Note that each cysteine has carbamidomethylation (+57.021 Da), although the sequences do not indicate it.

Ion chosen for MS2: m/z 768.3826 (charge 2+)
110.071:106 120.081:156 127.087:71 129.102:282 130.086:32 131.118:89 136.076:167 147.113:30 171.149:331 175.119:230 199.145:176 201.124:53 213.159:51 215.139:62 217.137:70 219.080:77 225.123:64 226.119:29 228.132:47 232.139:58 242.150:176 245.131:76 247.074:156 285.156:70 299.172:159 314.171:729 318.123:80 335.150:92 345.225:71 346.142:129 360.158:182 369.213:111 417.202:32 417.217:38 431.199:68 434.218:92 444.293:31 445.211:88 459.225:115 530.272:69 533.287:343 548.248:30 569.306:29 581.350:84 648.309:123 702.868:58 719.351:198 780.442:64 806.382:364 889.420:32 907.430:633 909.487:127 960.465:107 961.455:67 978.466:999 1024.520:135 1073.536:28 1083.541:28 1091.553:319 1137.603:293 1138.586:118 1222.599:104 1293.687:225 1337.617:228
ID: VVDMLATSADVVCR
Estimated confidence: 0.99
Mods: only the fixed ones | Calculated mass: 1534.7483 Da | Precursor error: +1.5 ppm | Explained intensity: 65% | Backbone bonds with an ion: 12 of 13 | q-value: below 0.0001 | Source protein: Adenylosuccinate synthetase (DPMN_101298, A0A9D4R8Z8) | Location: 55-68 | Precursor neutral mass: 1534.751 Da | Residues the ladder does not order: none
Labelled peaks:
110.071 106 n/a
120.081 156 n/a
127.087 71 n/a
129.102 282 n/a
130.086 32 n/a
131.118 89 n/a
136.076 167 n/a
147.113 30 n/a
171.149 331 a2
175.119 230 y1
199.145 176 b2
201.124 53 n/a
213.159 51 n/a
215.139 62 n/a
217.137 70 ML-CO internal
219.080 77 DM-CO internal
225.123 64 n/a
226.119 29 n/a
228.132 47 n/a
232.139 58 n/a
242.150 176 n/a
245.131 76 ML internal
247.074 156 DM internal
285.156 70 n/a
299.172 159 n/a
314.171 729 b3
318.123 80 y2-NH3
335.150 92 y2
345.225 71 n/a
346.142 129 VDM internal
360.158 182 DML internal
369.213 111 n/a
417.202 32 n/a
417.217 38 a4
431.199 68 DMLA internal
434.218 92 y3
444.293 31 n/a
445.211 88 b4
459.225 115 VDML internal
530.272 69 n/a
533.287 343 y4
548.248 30 n/a
569.306 29 n/a
581.350 84 n/a
648.309 123 y5
702.868 58 n/a
719.351 198 y6
780.442 64 n/a
806.382 364 y7
889.420 32 y8-H2O
907.430 633 y8
909.487 127 n/a
960.465 107 y9-H2O
961.455 67 n/a
978.466 999 y9
1024.520 135 n/a
1073.536 28 y10-H2O
1083.541 28 n/a
1091.553 319 y10
1137.603 293 n/a
1138.586 118 n/a
1222.599 104 y11
1293.687 225 n/a
1337.617 228 y12
Apparently also in the isolation window: IQGVLDEAQHVLGR [z=2] - y2 232.139, b2 242.150, b3 299.172, y3 345.225, y4 444.293, y5 581.350, y7 780.442, y8 909.487, y9 1024.520, y10 1137.603, y12 1293.687

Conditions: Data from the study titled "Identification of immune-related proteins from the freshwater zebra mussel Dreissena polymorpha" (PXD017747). Organism: Dreissena polymorpha. The proteins were cleaved with trypsin. Spectra were acquired on Q Exactive HF.